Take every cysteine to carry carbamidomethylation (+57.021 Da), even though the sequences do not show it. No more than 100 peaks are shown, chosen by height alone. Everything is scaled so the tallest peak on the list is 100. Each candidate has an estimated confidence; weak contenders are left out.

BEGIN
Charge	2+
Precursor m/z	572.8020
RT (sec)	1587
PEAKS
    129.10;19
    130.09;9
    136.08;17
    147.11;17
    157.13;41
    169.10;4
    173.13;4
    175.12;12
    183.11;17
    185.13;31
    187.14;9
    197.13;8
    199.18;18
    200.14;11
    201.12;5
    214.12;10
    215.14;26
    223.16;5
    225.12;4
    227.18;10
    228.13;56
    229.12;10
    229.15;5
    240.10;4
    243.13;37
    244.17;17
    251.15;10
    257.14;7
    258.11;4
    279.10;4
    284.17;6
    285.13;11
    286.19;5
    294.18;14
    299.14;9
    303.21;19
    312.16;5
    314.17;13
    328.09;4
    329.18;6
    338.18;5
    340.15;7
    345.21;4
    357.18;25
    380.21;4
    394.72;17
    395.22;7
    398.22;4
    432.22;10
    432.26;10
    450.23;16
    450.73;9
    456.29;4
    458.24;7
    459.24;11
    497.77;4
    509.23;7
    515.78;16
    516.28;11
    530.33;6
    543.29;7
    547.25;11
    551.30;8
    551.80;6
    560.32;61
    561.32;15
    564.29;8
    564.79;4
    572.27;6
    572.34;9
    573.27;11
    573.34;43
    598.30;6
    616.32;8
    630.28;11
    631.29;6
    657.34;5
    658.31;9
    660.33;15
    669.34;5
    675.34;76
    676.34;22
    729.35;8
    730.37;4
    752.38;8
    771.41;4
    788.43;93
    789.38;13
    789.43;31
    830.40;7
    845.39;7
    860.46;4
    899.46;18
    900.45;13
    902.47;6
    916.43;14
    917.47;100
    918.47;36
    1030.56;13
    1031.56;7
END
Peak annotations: y7 (917.47), y6 (788.43), y5 (675.34), y4 (560.32), b2 (228.13), internal LE (243.13), y7 M+1 (918.47), y6 M+1 (789.43), internal LE-CO (215.14), b3 (357.18), y5 M+1 (676.34), y2 (303.21), y1-H2O (129.10), y7-H2O (899.46), y1 (147.11), y6++ (394.72), y8++ (515.78), y7-H2O++ (450.23), y4 M+1 (561.32), y8 (1030.56), y7++ (459.24), a2 (200.14), y8++ M+1 (516.28), internal LD (229.12), y3 (432.26), y5-NH3 (658.31), y1-NH3 (130.09), y7-H2O++ M+1 (450.73), prec-NH3++ (564.29), y4-NH3 (543.29), y8 M+1 (1031.56), y6++ M+1 (395.22), a3 (329.18), y2-NH3 (286.19), y5-H2O (657.34), internal LD-CO (201.12), y6-NH3 (771.41), internal QE-H2O (240.10), prec-NH3++ M+1 (564.79), internal LE-H2O (225.12), internal QE (258.11)
Peptide: [+43.0058]-ALELDQERK
Confidence in the match: confident
Molecular formula: C47H81N15O18; Theoretical neutral mass: 1143.5884 Da; Neutral mass: 1143.589 Da

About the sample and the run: Source organism: Homo sapiens. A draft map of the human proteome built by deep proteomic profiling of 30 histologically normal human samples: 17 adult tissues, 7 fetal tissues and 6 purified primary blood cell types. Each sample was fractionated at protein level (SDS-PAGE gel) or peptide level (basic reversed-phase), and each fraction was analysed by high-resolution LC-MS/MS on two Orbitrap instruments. Experimental condition: clinical group: histologically normal; time: adult; material: monocytes; extract: basic reversed-phase peptide fractionation; method: basic reversed-phase fractionation, LTQ Orbitrap Elite; fraction: 14. Proteolysis was carried out with trypsin. MS/MS fragmentation: HCD.